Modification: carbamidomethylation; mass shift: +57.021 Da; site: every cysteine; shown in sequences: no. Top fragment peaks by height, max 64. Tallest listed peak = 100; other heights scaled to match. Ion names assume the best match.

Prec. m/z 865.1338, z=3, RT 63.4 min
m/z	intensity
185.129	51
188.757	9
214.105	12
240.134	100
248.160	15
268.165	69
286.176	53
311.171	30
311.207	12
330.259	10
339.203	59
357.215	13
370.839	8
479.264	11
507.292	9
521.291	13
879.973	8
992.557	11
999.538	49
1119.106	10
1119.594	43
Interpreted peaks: 240.134 -> int APA, 268.165 -> b3-H2O, 339.203 -> b4-H2O, 286.176 -> b3, 185.129 -> b2, 999.538 -> y20(2+), 311.171 -> int APAA, 248.160 -> y2, 357.215 -> b4, 521.291 -> y5, 479.264 -> int PAAPAA, 992.557 -> y10, 1119.106 -> y23(2+), 507.292 -> b6-H2O, 879.973 -> y17(2+)
What it could be:
  IATAPAAPAAPEATRPDGTVTLSSVTK (fairly high)
Mods: none; Chemical formula: C112H189N31O39; Explained intensity: 84%; Backbone bonds with an ion: 8 of 26; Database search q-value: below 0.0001

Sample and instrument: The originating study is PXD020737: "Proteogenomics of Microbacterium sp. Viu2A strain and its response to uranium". organism=Microbacterium sp. The sample: strain: Viu2A. Proteolysis: trypsin. Acquisition was done on Q Exactive HF.